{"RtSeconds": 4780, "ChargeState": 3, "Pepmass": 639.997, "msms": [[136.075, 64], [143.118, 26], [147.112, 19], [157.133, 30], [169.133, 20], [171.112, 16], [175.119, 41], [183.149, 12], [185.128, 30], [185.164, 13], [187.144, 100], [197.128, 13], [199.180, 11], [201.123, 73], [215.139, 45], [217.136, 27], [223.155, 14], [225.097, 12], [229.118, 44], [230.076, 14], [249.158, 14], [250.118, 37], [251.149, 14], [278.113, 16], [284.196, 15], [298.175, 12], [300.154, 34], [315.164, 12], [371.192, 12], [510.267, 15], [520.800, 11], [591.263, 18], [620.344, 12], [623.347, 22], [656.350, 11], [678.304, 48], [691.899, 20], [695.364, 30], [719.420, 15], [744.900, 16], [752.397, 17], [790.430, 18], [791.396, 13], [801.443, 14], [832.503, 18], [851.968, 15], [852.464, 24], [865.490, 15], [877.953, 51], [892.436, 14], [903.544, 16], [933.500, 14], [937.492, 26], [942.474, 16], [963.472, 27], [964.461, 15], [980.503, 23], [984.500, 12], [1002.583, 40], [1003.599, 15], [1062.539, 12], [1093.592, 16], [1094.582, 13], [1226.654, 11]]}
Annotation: 175.119 [y1 +R], 678.304 [y6], 892.436 [y8 +TL], 963.472 [y9 +A], 1062.539 [y10 +V], 229.118 [b2 +DL], 300.154 [b3 +A], 371.192 [b4 +A], 937.492 [b9-18], 201.123 [a2]
Best candidate: DLAALEDKVATLSTEADR [confident]
PTMs: none
Monoisotopic mass: 1916.9691 Da
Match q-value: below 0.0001
Measured neutral mass: 1916.969 Da

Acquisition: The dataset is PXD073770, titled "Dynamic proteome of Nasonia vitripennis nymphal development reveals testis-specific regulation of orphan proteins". Sample species: Nasonia vitripennis. The protease here was trypsin. Mass spectrometer used: Q Exactive HF.